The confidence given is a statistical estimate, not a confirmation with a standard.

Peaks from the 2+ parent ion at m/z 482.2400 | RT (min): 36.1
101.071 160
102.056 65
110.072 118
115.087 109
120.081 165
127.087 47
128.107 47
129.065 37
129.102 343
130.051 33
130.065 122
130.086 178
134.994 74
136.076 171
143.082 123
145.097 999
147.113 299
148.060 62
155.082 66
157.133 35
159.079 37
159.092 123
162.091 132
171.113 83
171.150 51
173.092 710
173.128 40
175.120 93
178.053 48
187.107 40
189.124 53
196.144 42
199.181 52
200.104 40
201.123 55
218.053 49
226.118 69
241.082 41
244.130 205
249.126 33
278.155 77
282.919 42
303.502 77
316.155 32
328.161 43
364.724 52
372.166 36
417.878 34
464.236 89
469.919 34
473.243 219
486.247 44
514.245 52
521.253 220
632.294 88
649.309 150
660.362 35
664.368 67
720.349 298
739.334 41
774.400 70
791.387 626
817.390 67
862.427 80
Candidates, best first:
#1 TAAAQGWMK: 99%
Mods: none; Mass error: +1.1 ppm
Interpreted peaks: y1 at 147.113, y2 at 278.155, y3 at 464.236, y4 at 521.253, y5 at 649.309, y6 at 720.349, y7 at 791.387, y8 at 862.427, b2 at 173.092, b3 at 244.130, y1-H2O at 129.102, y1-NH3 at 130.086, y5-NH3 at 632.294, b2-H2O at 155.082, b3-H2O at 226.118, a2 at 145.097, precursor-H2O^2 at 473.243, AA-CO internal at 115.087, AA internal at 143.082, AQ internal at 200.104, AAQG internal at 328.161, QGW internal at 372.166, imm. Q at 101.071, imm. W at 159.092

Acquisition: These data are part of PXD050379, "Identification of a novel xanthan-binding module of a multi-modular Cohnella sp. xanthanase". The sample was sourced from Cohnella sp. The sample: strain: 56 VKM B-36720; genome: JAZDQE000000000; material: culture supernatant (secretome); extract: in-gel tryptic digest. The protease used was trypsin. Fragmentation was carried out by HCD, with Q Exactive HF as the instrument.